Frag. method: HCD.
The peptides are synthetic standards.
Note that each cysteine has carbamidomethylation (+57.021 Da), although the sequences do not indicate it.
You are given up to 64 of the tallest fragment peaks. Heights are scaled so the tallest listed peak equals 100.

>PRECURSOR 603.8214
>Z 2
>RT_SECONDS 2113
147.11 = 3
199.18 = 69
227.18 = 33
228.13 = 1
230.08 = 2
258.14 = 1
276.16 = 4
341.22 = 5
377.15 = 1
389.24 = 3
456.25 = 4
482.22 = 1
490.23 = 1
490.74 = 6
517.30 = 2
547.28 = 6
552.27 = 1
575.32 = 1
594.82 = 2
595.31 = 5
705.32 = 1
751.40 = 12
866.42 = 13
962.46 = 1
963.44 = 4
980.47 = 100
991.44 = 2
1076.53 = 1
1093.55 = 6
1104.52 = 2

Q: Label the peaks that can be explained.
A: 980.47: y8; 199.18: a2; 227.18: b2; 866.42: y7; 751.40: y6; 547.28: y9(2+); 490.74: y8(2+); 1093.55: y9; 341.22: b3; 595.31: parent-NH3(2+); 276.16: y2; 456.25: b4; 963.44: y8-NH3; 147.11: y1; 389.24: y3; 517.30: y4; 230.08: int. ND; 594.82: parent-H2O(2+); 490.23: int. INDF; 258.14: y2-H2O; 962.46: y8-H2O; 377.15: int. NDF; 228.13: int. IN; 1076.53: y9-NH3; 482.22: y8-NH3(2+)

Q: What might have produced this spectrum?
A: LINDFSQIEK
Conf.: almost certain, 99%

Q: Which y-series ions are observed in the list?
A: y1, y2, y3, y4, y6, y7, y8 and y9.

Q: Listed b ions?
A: b2, b3 and b4.

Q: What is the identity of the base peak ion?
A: At m/z 980.47 the ion is y8, which denotes the last 8 residues (NDFSQIEK), charge 1+.